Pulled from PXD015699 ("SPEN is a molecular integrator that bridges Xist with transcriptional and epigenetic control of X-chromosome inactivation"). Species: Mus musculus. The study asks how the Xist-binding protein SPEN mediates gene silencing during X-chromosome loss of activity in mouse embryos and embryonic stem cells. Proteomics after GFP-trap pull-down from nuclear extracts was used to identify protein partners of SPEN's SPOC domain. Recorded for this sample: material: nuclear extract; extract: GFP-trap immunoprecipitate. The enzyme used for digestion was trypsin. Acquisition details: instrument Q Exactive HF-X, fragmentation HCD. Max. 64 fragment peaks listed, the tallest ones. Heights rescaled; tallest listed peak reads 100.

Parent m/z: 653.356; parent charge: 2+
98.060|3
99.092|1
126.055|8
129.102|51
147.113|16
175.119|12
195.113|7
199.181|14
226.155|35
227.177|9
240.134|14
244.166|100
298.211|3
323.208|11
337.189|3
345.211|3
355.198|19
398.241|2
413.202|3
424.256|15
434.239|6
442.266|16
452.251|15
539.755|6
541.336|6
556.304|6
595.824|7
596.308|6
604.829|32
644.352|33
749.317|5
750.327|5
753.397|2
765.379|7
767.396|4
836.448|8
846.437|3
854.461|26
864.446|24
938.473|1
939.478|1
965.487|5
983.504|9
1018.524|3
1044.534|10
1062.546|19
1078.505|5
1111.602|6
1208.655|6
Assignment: PPKEPSEVPTPK
Conf.: 99%
Chemical formula: C59H96N14O19 | Calculated monoisotopic mass: 1304.6976 Da | Bonds covered: 9 of 11 | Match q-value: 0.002 | Neutral mass: 1304.697 Da | Termini: one end was not made by the enzyme | Order not shown by the fragments: P5-E7
Identified fragments:
129.102: y1-H2O
147.113: y1
195.113: b2
226.155: y2-H2O
244.166: y2
323.208: b3
337.189: internal PKE-H2O
345.211: y3
355.198: internal PKE
413.202: internal PSEV
424.256: y4-H2O
434.239: b4-H2O
442.266: y4
452.251: b4
541.336: y5
556.304: y10++
595.824: y11-H2O++
604.829: y11++
644.352: prec-H2O++
765.379: b7
836.448: y8-H2O
846.437: b8-H2O
854.461: y8
864.446: b8
965.487: y9-H2O
983.504: y9
1044.534: b10-H2O
1062.546: b10
1111.602: y10
1208.655: y11